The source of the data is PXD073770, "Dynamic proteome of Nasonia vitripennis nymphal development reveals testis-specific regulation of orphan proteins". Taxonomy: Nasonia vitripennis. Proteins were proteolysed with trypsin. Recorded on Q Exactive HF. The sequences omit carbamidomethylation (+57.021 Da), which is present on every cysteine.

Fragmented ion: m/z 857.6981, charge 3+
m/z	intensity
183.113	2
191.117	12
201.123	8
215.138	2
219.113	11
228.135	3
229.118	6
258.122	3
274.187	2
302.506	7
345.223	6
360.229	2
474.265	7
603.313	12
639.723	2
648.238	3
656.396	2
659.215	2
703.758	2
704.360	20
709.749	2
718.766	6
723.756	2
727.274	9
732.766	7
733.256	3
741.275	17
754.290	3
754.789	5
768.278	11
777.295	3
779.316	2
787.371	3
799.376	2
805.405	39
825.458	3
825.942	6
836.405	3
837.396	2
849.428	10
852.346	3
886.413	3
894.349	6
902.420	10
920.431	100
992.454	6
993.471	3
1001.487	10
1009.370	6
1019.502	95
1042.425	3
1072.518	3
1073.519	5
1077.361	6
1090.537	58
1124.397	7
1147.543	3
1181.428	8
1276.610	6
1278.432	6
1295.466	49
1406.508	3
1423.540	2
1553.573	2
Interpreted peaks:
- 191.117: a2
- 219.113: b2
- 258.122: internal WA
- 274.187: y2
- 345.223: y3
- 474.265: y4
- 603.313: y5
- 639.723: b12-17^2
- 648.238: b12^2
- 704.360: y6
- 732.766: b13-17^2
- 741.275: b13^2
- 768.278: b14-17^2
- 779.316: b7
- 805.405: y7
- 894.349: b8
- 902.420: y8-18
- 920.431: y8
- 1001.487: y9-18
- 1009.370: b9
- 1019.502: y9
- 1072.518: y10-18
- 1073.519: y10-17
- 1090.537: y10
- 1124.397: b10
- 1181.428: b11
- 1276.610: y11
- 1278.432: b12-17
- 1295.466: b12
What it could be: {"FASDKDDDDDGNWAVDTTEEAVR": "confident, 99%"}
PTMs: none
Formula: C106H155N29O46
Precursor mass error: +1.7 ppm
Share of listed intensity explained: 80%
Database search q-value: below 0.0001
Source protein: Eukaryotic translation initiation factor 5 (A0A7M7QHD9)
Neutral mass: 2570.072 Da